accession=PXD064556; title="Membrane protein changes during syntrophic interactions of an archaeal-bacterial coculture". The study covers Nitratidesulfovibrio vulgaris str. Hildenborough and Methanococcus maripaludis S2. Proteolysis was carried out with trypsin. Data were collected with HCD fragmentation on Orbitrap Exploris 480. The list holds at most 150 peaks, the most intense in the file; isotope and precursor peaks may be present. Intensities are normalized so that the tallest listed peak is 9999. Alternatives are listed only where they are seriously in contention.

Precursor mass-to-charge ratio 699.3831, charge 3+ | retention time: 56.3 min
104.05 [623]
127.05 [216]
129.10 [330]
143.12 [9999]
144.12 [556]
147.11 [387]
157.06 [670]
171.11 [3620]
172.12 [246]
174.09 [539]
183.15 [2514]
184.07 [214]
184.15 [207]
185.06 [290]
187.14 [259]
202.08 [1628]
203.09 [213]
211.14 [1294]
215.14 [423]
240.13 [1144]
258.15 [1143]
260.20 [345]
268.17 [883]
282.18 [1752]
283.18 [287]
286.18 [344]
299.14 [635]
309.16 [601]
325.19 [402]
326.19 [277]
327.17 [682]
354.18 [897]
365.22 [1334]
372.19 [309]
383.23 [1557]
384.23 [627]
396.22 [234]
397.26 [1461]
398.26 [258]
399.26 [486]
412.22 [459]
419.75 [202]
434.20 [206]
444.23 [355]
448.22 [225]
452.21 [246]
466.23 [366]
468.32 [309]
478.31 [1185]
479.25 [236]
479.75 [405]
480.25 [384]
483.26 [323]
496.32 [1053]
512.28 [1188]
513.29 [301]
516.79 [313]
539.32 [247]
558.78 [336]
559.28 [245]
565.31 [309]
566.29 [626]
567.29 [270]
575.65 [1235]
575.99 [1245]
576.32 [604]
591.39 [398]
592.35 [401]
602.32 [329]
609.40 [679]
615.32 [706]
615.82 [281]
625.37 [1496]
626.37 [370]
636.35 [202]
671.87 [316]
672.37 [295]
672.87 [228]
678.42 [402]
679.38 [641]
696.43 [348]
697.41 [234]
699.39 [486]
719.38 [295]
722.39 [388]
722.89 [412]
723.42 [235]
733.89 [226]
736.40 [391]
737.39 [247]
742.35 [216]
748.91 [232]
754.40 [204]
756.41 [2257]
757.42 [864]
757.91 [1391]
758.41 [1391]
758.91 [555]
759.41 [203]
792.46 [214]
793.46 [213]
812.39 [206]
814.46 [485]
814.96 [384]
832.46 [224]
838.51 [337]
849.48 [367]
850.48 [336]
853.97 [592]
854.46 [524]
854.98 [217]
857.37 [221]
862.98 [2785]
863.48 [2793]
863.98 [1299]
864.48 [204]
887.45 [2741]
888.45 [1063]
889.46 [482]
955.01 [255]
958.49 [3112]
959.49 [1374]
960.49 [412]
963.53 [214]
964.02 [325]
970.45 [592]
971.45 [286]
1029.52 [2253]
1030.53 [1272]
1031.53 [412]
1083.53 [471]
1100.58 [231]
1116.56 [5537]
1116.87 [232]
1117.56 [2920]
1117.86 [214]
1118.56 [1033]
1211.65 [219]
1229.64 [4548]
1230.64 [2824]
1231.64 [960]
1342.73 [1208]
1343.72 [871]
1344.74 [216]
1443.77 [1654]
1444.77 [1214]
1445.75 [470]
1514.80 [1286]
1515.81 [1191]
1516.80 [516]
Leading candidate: GISNPIATILSAAMMLDHLK - firm
Precursor error: +5.0 ppm
Bonds covered: 18 of 19
Protein's organism: Methanococcus maripaludis
Assignments:
147.11 → y1
260.20 → y2
397.26 → y3
512.28 → y4
625.37 → y5
756.41 → y6
887.45 → y7
444.23 → y7²⁺
958.49 → y8
479.75 → y8²⁺
1029.52 → y9
1116.56 → y10
558.78 → y10²⁺
1229.64 → y11
615.32 → y11²⁺
1342.73 → y12
671.87 → y12²⁺
1443.77 → y13
722.39 → y13²⁺
1514.80 → y14
757.91 → y14²⁺
814.46 → y15²⁺
862.98 → y16²⁺
171.11 → b2
258.15 → b3
372.19 → b4
754.40 → b8
129.10 → y1-H2O
748.91 → y14-H2O²⁺
853.97 → y16-H2O²⁺
854.46 → y16-NH3²⁺
955.01 → y18-NH3²⁺
240.13 → b3-H2O
354.18 → b4-H2O
452.21 → b5-NH3
736.40 → b8-H2O
737.39 → b8-NH3
849.48 → b9-H2O
143.12 → a2
174.09 → int SN-CO
183.15 → int PI-CO
184.07 → int SN-H2O
187.14 → int TI-CO
202.08 → int SN
203.09 → int AM
211.14 → int PI
215.14 → int TI
268.17 → int IAT-H2O
282.18 → int PIA
286.18 → int IAT
299.14 → int SNP
325.19 → int NPI
383.23 → int PIAT
396.22 → int NPIA
399.26 → int IATI
412.22 → int ISNP
496.32 → int PIATI
609.40 → int PIATIL
104.05 → imm. M
144.12 → a2 iso1
172.12 → b2 iso1
184.15 → int PI-CO iso1
283.18 → int PIA iso1
384.23 → int PIAT iso1
398.26 → y3 iso1
480.25 → y8²⁺ iso1
513.29 → y4 iso1
559.28 → y10²⁺ iso1
615.82 → y11²⁺ iso1
626.37 → y5 iso1
672.37 → y12²⁺ iso1
672.87 → y12²⁺ iso2
722.89 → y13²⁺ iso1
757.42 → y6 iso1
758.41 → y14²⁺ iso1
758.91 → y14²⁺ iso2
759.41 → y14²⁺ iso3
814.96 → y15²⁺ iso1
850.48 → b9-H2O iso1
863.48 → y16²⁺ iso1
863.98 → y16²⁺ iso2
864.48 → y16²⁺ iso3
888.45 → y7 iso1
889.46 → y7 iso2
959.49 → y8 iso1
960.49 → y8 iso2
1030.53 → y9 iso1
1031.53 → y9 iso2
1117.56 → y10 iso1
1118.56 → y10 iso2
1230.64 → y11 iso1
1231.64 → y11 iso2
1444.77 → y13 iso1
1515.81 → y14 iso1
1516.80 → y14 iso2